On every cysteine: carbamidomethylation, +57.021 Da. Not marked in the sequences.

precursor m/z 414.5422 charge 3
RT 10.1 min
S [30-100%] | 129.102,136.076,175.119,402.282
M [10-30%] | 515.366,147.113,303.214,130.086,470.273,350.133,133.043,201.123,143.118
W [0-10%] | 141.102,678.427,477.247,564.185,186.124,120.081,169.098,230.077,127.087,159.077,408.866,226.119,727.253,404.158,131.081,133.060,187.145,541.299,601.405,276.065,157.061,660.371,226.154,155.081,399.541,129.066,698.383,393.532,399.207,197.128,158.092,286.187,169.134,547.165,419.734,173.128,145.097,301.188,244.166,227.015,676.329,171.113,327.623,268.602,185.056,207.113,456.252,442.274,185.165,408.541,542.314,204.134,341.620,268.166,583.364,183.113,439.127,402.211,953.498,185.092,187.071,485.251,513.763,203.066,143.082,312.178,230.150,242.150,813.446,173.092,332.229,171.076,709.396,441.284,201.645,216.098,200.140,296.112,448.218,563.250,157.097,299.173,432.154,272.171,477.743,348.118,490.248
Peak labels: 175.119 (y1 +R), 303.214 (y2 +K), 402.282 (y3 +V), 201.645 (y3²⁺), 515.366 (y4 +L), 678.427 (y5 +Y), 419.734 (y6²⁺ +C), 477.247 (y7²⁺ +D), 541.299 (y8²⁺ +K), 404.158 (b3 +CKD), 564.185 (b4 +C), 727.253 (b5 +Y), 158.092 (y1-NH3), 286.187 (y2-NH3), 547.165 (b4-NH3), 133.043 (a1), 408.541 (precursor-H2O³⁺), 408.866 (precursor-NH3³⁺), 439.127 (int DCY), 136.076 (imm(Y))
Candidates:
* CKDCYLVKR - 0.99
Mods: only the fixed ones | Calculated mass: 1240.6056 Da | Mass error: -0.7 ppm | Explained intensity: 37% | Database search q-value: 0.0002 | From protein: Large ribosomal subunit protein bL36m (MRPL36, Q9P0J6) | Protein positions: 76-84 | Precursor neutral mass: 1240.605 Da | Order taken from the database: none

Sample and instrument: This sample is of Homo sapiens origin. Digest: trypsin. Spectra were recorded on Orbitrap Exploris 480 using HCD fragmentation.